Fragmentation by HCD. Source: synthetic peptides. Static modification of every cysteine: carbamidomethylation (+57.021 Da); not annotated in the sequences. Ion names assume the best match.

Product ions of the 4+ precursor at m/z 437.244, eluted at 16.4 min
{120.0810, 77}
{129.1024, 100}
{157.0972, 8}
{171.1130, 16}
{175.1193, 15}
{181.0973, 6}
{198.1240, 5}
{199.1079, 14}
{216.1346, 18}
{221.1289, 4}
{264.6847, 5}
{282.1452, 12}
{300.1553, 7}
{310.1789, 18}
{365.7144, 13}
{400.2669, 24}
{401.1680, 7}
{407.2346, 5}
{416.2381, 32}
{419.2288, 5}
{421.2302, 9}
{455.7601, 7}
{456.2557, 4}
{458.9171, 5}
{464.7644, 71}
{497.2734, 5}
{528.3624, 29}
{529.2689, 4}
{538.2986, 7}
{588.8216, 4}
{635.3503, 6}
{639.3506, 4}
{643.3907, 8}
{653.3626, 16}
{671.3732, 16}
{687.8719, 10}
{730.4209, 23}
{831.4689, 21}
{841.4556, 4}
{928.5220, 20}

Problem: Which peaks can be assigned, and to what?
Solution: 129.1024 [a2]; 120.0810 [imm. F]; 464.7644 [y8 2+]; 416.2381 [y7 2+]; 528.3624 [y4]; 400.2669 [y3]; 730.4209 [y6]; 831.4689 [y7]; 928.5220 [y8]; 310.1789 [y8 3+]; 216.1346 [a3]; 171.1130 [internal-PT-CO]; 671.3732 [b7]; 653.3626 [b7-H2O]; 175.1193 [y1]; 199.1079 [internal-PT]; 365.7144 [y6 2+]; 282.1452 [internal-PTT-H2O]; 687.8719 [y12 2+]; 643.3907 [y5]; 157.0972 [b2]; 401.1680 [internal-PTSD]; 538.2986 [y9 2+]; 455.7601 [y8-H2O 2+]; 300.1553 [internal-PTT]; 181.0973 [internal-PT-H2O]; 264.6847 [y4 2+]; 407.2346 [y7-H2O 2+]; 458.9171 [y12 3+]; 639.3506 [y11 2+]; 456.2557 [y8-NH3 2+]; 588.8216 [y10 2+]

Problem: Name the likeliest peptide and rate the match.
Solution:
  GVSKPTTFPTSDKPKR - 99%

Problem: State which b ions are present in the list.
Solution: b2 and b7.

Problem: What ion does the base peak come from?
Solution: It is a2 at m/z 129.1024: the first 2 residues (GV), charge 1+, minus CO.